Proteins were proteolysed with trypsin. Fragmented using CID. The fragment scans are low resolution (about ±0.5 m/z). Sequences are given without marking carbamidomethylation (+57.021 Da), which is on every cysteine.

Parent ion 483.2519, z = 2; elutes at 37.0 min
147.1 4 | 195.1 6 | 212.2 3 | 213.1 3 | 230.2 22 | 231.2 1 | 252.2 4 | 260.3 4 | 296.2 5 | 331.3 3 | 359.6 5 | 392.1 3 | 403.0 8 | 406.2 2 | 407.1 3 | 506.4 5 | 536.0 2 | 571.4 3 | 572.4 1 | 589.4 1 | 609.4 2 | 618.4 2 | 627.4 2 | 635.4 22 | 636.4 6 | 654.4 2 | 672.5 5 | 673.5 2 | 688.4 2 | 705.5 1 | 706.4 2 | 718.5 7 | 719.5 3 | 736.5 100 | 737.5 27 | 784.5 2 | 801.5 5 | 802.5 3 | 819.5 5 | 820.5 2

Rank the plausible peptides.
- TQTEM(ox)VLK (confidence 99%)

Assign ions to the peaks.
147.1 -> y1; 212.2 -> b2-H2O; 213.1 -> b2-NH3; 230.2 -> b2; 260.3 -> y2; 331.3 -> b3; 506.4 -> y4; 589.4 -> b5-H2O; 635.4 -> y5; 636.4 -> y5 isotope; 688.4 -> b6-H2O; 706.4 -> b6; 718.5 -> y6-H2O; 736.5 -> y6; 737.5 -> y6 isotope; 801.5 -> b7-H2O; 819.5 -> b7; 820.5 -> b7 isotope

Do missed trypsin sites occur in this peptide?
None were missed.

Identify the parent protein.
Reactive intermediate/imine deaminase (B9G79_10200, A0A1Z3N910, Bdellovibrio bacteriovorus), residues 49 to 56.